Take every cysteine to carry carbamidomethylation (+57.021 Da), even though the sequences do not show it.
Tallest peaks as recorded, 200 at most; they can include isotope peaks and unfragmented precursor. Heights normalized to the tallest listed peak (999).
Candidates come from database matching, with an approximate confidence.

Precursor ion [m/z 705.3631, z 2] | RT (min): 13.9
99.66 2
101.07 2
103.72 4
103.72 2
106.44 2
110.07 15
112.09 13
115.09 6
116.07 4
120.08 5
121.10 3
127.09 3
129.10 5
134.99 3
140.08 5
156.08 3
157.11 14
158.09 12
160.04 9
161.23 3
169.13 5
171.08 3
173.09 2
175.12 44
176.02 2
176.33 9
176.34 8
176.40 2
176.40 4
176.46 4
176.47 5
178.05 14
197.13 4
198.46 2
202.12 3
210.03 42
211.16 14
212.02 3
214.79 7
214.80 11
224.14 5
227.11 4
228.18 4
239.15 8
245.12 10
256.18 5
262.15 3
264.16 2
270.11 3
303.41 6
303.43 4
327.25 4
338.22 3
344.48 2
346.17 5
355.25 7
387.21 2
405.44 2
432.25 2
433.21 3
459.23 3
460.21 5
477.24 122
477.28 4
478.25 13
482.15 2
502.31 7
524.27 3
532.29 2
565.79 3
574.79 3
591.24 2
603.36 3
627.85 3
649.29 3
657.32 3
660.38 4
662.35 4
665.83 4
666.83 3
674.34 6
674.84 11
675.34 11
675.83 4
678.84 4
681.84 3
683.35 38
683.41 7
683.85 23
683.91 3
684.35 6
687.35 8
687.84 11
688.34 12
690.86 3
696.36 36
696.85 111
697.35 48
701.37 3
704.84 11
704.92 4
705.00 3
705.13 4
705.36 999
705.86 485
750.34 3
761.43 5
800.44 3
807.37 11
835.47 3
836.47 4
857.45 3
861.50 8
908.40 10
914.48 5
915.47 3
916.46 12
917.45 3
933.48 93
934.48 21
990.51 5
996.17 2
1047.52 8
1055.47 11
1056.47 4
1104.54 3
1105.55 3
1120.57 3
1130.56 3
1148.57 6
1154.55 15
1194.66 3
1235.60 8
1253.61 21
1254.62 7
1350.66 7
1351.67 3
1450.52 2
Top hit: RVVFTGTGDGGTSR
Confidence: confident
Modified residues: none
Elemental formula: C58H96N20O21
Theoretical neutral mass: 1408.7059 Da
Precursor mass error: +4.1 ppm
Matched intensity: 82%
Bond coverage: 12 of 13
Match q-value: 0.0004
Source protein: Putative Pyruvate dehydrogenase E1 component, subunit alpha (NITINOP_0949, A0A0S4KU64)
Position in protein: 144-157
Measured neutral mass: 1408.712 Da
Ions assigned: 112.09 [Imm-R-NH3]; 120.08 [Imm-F]; 157.11 [y_1-H2O]; 158.09 [y_1-NH3]; 175.12 [y_1]; 228.18 [a_2]; 239.15 [b_2-NH3]; 245.12 [y_2-NH3]; 256.18 [b_2]; 262.15 [y_2]; 327.25 [a_3]; 338.22 [b_3-NH3]; 346.17 [y_3-NH3]; 355.25 [b_3]; 459.23 [y_5-H2O]; 460.21 [y_5-NH3]; 477.24 [y_5]; 478.25 [y_5+i]; 502.31 [b_4]; 524.27 [b_11^2]; 565.79 [b_12-H2O^2]; 574.79 [b_12^2]; 603.36 [b_5]; 649.29 [y_7]; 660.38 [b_6]; 696.36 [precursor-H2O^2]; 696.85 [precursor-NH3^2]; 697.35 [precursor-NH3^2+i]; 705.36 [precursor^2]; 705.86 [precursor^2+i]; 750.34 [y_8]; 761.43 [b_7]; 800.44 [b_8-H2O]; 807.37 [y_9]; 908.40 [y_10]; 915.47 [b_9-H2O]; 916.46 [b_9-NH3]; 917.45 [b_9-NH3+i]; 933.48 [b_9]; 934.48 [b_9+i]; 990.51 [b_10]; 1047.52 [b_11]; 1055.47 [y_11]; 1056.47 [y_11+i]; 1120.57 [a_12]; 1130.56 [b_12-H2O]; 1148.57 [b_12]; 1154.55 [y_12]; 1235.60 [b_13]; 1253.61 [y_13]; 1254.62 [y_13+i]

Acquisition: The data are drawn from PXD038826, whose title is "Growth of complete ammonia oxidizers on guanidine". The specimen is from Candidatus Nitrospira inopinata. For digestion, trypsin was used. Mass spectrometer Q Exactive HF, fragmentation HCD.